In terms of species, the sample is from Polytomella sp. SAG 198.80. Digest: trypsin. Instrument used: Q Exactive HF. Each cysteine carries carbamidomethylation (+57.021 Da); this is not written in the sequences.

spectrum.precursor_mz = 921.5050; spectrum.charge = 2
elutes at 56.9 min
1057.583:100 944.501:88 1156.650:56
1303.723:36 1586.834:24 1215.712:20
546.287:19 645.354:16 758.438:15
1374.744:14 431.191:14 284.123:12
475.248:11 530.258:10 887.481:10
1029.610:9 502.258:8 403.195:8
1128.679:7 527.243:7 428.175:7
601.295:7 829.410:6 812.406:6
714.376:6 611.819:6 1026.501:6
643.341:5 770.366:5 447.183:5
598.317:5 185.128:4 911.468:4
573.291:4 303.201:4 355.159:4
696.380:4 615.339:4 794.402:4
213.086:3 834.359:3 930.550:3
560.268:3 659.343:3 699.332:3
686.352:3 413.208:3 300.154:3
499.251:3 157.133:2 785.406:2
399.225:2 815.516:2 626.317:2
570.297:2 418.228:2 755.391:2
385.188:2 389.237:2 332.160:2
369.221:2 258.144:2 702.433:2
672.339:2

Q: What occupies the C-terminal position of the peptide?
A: K = lysine.

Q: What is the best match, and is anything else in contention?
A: AIAPDAFVLGEIVAGDGVK (99%)

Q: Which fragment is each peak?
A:
y11	1057.583
y10	944.501
y12	1156.650
y13	1303.723
y16	1586.834
y6	546.287
y7	645.354
y8	758.438
int PDAF	431.191
int APD	284.123
y5	475.248
int PDAFV	530.258
y9	887.481
int PDAFVL	643.341
b2	185.128
y3	303.201
int APDA	355.159
int PD	213.086
b7	686.352
int LGE	300.154
a2	157.133
int VLGE	399.225
y4	418.228
Likely co-fragmented peptide: VPTNDVSVVDLTVLLEK (2+, m/z 921.02): y3 389.237, b5 527.243, y6 702.433, y7 815.516, y8 930.550, b10 1026.501, y9 1029.610, y10 1128.679, y11 1215.712